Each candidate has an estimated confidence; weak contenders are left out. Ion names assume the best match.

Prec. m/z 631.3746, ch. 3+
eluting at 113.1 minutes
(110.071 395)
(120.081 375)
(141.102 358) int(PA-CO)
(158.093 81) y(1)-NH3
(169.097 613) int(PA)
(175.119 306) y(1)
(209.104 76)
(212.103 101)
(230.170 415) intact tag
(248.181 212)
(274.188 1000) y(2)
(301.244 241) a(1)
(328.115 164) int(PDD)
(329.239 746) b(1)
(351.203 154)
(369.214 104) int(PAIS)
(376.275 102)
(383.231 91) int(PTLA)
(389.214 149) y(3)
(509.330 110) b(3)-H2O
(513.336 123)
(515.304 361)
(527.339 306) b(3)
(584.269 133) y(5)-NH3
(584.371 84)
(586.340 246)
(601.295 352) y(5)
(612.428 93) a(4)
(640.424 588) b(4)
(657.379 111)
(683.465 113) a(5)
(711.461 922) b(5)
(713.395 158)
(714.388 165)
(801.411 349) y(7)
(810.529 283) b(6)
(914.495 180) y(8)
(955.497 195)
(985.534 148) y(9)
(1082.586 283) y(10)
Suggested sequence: [+229.1629]-VPTLAVPAISLPDDVR - 99%
Precursor error: +2.0 ppm
Intensity explained: 74%
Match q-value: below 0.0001
Source protein: DNA (cytosine-5)-methyltransferase 1 (DNMT1, P26358)
Species: Homo sapiens

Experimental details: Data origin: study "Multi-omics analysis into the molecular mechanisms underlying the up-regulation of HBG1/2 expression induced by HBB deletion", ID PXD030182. The sample was obtained from Homo sapiens. Digestion: trypsin. How were the spectra acquired? On LTQ Orbitrap, using HCD.